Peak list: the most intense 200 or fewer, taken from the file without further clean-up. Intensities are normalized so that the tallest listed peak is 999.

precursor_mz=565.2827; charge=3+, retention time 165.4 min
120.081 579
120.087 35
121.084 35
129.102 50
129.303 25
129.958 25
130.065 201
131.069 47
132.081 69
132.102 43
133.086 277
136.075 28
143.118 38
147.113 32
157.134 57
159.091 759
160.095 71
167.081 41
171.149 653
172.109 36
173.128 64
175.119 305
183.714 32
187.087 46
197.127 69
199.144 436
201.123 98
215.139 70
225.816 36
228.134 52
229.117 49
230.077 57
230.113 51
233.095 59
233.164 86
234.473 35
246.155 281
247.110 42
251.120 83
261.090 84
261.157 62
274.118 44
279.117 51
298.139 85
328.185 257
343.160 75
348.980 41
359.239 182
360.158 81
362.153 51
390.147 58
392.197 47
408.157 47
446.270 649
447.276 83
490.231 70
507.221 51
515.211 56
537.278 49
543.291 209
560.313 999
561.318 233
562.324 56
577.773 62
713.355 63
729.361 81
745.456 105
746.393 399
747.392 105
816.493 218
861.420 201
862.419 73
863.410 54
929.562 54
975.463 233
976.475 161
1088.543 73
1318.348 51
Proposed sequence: VVEMFLNDWNSIAR (prob. 99%)
Monoisotopic mass: 1692.8294 Da; Intensity explained: 78%; Bonds covered: 11 of 13; Protein: Mediator of RNA polymerase II transcription subunit 14 (MED14, O60244); Protein positions: 762-775; Taxon: Homo sapiens; Order taken from the database: M4-F5
Annotated peaks: 120.081 imm(F), 121.084 imm(F) 13C, 159.091 imm(W), 160.095 imm(W) 13C, 171.149 a2, 173.128 int(SI-CO), 175.119 y1, 199.144 b2, 201.123 int(SI), 228.134 int(LN), 229.117 int(VE), 230.077 int(ND), 233.095 int(EM-CO), 233.164 int(FL-CO), 246.155 y2, 251.120 int(MF-CO), 261.090 int(EM), 261.157 int(FL), 279.117 int(MF), 328.185 b3, 343.160 int(LND), 359.239 y3, 360.158 int(VEM), 390.147 int(EMF-H2O), 392.197 int(MFL), 408.157 int(EMF), 446.270 y4, 447.276 y4 13C, 490.231 int(FLND), 543.291 y5-NH3, 560.313 y5, 561.318 y5 13C, 562.324 y5 13C2, 729.361 y6-NH3, 746.393 y6, 747.392 y6 13C, 861.420 y7, 862.419 y7 13C, 975.463 y8, 976.475 y8 13C, 1088.543 y9

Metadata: This sample is of Homo sapiens origin. The sample: strain: K562; treatment: none (nuclear proteome); extract: nuclear extract, FASP digest; method: label-free, SAX fractionation; fraction: SAX pH 3. Cleavage enzyme: trypsin. Fragmentation mode: HCD.